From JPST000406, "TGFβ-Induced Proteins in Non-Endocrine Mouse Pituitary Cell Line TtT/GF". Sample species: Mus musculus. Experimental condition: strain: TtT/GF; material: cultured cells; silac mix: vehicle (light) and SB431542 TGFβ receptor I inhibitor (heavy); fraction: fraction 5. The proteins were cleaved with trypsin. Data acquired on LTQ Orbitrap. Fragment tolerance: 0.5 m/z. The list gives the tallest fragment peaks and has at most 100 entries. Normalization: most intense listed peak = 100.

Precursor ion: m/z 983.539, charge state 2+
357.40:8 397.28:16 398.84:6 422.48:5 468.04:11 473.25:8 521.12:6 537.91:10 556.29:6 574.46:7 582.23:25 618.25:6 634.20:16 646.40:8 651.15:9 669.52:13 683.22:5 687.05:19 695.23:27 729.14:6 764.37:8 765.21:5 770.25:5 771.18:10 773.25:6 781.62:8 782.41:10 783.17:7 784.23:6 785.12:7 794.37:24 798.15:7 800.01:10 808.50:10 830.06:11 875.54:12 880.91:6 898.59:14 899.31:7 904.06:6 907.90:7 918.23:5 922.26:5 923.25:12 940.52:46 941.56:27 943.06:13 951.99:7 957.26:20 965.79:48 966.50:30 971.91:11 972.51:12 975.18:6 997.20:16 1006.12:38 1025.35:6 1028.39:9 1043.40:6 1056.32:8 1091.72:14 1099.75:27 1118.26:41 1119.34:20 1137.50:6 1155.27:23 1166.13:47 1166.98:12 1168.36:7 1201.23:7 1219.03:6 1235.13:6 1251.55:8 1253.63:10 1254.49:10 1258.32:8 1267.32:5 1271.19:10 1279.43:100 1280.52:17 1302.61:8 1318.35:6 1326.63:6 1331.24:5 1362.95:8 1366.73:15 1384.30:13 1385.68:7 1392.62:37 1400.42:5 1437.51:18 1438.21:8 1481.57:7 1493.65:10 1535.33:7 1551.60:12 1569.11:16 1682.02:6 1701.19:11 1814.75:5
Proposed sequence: SLSNATIINEEVLNAMLK[Label:13C(6)] (secure)
PTMs: a heavy SILAC label on K18 | Calculated monoisotopic mass: 1965.0548 Da | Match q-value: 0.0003 | Residues the ladder does not order: S1-A5, N9-E10, M16-K18
Ion assignments: 1279.43 -> y11, 1166.13 -> y10, 1392.62 -> y12, 695.23 -> y6, 582.23 -> y5, 794.37 -> y7, 1155.27 -> b11-17, 687.05 -> b7, 1280.52 -> y11 M+1, 397.28 -> y3, 1166.98 -> y10 M+1, 923.25 -> y8, 1551.60 -> b15-18, 468.04 -> y4, 1493.65 -> y13, 782.41 -> b8-18, 473.25 -> b5, 1481.57 -> b14-17, 1025.35 -> b10-18, 1043.40 -> b10, 556.29 -> b6-18